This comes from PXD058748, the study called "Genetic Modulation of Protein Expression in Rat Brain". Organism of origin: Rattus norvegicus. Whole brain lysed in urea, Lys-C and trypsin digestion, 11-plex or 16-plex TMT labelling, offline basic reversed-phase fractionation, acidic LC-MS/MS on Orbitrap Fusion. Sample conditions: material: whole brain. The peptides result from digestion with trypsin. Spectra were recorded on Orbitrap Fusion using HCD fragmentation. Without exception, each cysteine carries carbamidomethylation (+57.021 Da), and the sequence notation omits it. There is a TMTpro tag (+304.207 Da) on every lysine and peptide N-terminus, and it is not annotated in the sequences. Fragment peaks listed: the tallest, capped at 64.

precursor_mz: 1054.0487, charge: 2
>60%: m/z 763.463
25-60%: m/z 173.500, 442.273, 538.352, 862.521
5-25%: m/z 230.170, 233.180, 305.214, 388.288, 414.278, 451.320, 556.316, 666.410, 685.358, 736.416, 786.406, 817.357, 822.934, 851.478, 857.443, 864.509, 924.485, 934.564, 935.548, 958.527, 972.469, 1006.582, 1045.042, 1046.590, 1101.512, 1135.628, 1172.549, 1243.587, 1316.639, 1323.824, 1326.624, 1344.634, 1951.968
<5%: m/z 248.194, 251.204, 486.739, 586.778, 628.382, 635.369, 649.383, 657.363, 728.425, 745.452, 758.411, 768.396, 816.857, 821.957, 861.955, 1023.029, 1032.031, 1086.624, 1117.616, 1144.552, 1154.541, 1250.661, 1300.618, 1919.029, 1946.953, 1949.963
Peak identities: 305.214 -> cleaved tag, 414.278 -> a1, 442.273 -> b1, 451.320 -> y1, 538.352 -> y2, 556.316 -> b2, 586.778 -> b8++, 649.383 -> y3-NH3, 657.363 -> a3, 666.410 -> y3, 685.358 -> b3, 745.452 -> y4-H2O, 758.411 -> a4, 763.463 -> y4, 768.396 -> b4-H2O, 786.406 -> b4, 857.443 -> b5, 864.509 -> y5, 935.548 -> y6, 972.469 -> b6, 1006.582 -> y7, 1045.042 -> parent-H2O++, 1101.512 -> b7, 1117.616 -> y8-H2O, 1135.628 -> y8, 1144.552 -> a8, 1154.541 -> b8-H2O, 1172.549 -> b8, 1243.587 -> b9, 1250.661 -> y9, 1316.639 -> a10, 1326.624 -> b10-H2O, 1344.634 -> b10
Ranked matches:
  HNETADEAATPQSK (confident)
Monoisotopic mass: 2106.0839 Da
Mass error: -0.5 ppm
Cleavages seen: 13 of 13
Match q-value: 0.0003
Observed mass: 2106.083 Da